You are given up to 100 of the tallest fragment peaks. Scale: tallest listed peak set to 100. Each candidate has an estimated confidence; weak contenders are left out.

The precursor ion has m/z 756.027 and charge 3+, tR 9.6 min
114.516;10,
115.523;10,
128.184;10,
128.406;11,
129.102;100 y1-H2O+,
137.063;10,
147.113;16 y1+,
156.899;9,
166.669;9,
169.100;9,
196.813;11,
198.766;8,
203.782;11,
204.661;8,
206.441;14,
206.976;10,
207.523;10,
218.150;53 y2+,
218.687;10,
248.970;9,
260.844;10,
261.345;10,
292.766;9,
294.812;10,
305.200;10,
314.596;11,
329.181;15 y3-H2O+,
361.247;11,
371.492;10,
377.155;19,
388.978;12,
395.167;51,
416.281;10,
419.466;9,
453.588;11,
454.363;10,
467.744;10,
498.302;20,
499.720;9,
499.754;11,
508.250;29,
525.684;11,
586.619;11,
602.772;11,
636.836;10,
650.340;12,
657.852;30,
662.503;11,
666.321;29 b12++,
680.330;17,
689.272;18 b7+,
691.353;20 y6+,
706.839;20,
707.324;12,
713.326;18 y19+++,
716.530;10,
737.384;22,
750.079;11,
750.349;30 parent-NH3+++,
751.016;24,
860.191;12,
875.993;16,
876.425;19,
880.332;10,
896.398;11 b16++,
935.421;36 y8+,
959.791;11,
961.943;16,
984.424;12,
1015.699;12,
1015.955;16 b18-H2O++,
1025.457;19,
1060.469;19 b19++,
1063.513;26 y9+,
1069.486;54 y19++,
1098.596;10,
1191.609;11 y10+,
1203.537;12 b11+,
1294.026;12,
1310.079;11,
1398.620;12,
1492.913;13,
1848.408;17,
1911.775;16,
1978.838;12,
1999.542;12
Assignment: KSEGDGDKEEKKEDSEKEAK (90%)
Modified residues: none
Calculated monoisotopic mass: 2265.0608 Da
Bond coverage: 9 of 19
Protein: Serrate RNA effector molecule homolog (SRRT, Q9BXP5)
Protein positions: 327-346
Observed mass: 2265.059 Da
Residues whose order the peaks leave open: S2-D7, K8-E10, E13-D14, S15-E16, K17-E18

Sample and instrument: The material is from Homo sapiens. Sample details: clinical group: histologically normal; time: adult; material: B cells; extract: SDS-PAGE gel protein fractionation; method: gel fractionation, LTQ Orbitrap Elite; fraction: 05. The digestion used trypsin. Fragmentation type: HCD.